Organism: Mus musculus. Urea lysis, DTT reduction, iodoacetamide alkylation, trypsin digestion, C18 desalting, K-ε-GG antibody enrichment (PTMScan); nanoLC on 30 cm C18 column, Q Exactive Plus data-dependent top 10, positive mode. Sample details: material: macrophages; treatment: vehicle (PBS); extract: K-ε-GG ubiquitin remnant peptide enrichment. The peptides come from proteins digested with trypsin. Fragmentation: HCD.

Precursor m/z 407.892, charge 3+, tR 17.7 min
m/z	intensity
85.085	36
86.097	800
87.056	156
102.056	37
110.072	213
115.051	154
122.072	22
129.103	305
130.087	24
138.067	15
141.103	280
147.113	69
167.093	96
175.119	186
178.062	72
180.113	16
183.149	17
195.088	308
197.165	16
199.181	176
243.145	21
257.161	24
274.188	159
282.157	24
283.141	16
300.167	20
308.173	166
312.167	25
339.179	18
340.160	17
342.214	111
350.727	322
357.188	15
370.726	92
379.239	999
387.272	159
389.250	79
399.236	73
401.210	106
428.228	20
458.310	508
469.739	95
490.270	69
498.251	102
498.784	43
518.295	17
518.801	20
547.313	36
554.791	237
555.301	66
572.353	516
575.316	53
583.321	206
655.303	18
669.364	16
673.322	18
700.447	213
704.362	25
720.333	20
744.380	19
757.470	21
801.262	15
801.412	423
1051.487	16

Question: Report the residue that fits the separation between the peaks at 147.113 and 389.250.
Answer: gap=242.137; residue=lysine (K) with a diglycine remnant of ubiquitin; residue mass=242.138

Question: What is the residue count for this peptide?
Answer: A total of 10 residues.

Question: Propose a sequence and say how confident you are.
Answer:
  IIGHPEGEK(+114.04)K | firm, 99%

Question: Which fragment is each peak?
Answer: 147.113 [y1], 389.250 [y2], 518.295 [y3], 575.316 [y4], 801.412 [y6], 401.210 [y6++], 469.739 [y7++], 498.251 [y8++], 554.791 [y9++], 129.103 [y1-H2O], 130.087 [y1-NH3], 199.181 [a2], 308.173 [int IGH], 655.303 [int PEGEK(+114.04)], 86.097 [immonium L/I], 102.056 [immonium E], 110.072 [immonium H]

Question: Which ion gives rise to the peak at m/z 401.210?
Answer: Assignment for m/z 401.210: y6++, i.e. the last 6 residues (PEGEKK), charge 2+.

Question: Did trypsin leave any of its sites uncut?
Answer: None.

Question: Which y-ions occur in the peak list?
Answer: y1, y2, y3, y4, y6, y7, y8 and y9.